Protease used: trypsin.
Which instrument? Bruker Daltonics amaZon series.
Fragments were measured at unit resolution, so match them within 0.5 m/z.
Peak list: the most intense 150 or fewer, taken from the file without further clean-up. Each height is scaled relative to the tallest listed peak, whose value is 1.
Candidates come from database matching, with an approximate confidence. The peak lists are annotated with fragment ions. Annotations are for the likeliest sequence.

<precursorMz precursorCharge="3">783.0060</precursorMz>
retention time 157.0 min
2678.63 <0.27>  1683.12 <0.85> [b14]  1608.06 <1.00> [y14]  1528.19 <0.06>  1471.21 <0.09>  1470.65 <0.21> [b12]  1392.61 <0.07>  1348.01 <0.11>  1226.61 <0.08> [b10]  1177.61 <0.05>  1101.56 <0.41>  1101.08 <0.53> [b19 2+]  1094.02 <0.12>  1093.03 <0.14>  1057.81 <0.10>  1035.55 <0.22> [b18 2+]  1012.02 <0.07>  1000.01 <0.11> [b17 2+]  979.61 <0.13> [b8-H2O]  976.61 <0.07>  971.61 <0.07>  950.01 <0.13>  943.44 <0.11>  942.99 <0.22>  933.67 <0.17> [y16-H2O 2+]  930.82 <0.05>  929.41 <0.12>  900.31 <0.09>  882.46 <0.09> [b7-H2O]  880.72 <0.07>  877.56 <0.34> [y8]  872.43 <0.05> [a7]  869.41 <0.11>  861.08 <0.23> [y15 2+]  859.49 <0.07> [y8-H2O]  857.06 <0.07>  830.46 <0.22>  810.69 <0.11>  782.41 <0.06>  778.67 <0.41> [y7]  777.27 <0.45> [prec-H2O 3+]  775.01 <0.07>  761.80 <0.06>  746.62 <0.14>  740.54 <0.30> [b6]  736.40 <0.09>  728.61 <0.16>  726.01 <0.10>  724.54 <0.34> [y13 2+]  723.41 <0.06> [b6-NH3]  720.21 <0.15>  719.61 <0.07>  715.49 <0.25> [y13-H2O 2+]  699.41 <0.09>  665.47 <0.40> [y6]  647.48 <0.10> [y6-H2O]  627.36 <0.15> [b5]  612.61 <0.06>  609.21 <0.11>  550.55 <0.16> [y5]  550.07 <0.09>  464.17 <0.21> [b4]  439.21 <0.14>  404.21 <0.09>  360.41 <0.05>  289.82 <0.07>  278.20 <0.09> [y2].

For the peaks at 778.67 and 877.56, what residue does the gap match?
They sit 98.89 apart, and that matches valine (V) (residue mass 99.07).

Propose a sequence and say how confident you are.
* TAC[Carbamidomethyl]MYIC[Carbamidomethyl]PNDLMVLDSNAMK 0.99

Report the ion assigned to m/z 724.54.
Peak at m/z 724.54, assigned y13 2+: the last 13 residues (PNDLMVLDSNAMK), charge 2+.

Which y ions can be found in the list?
y2, y5, y6, y7, y8, y13, y14 and y15.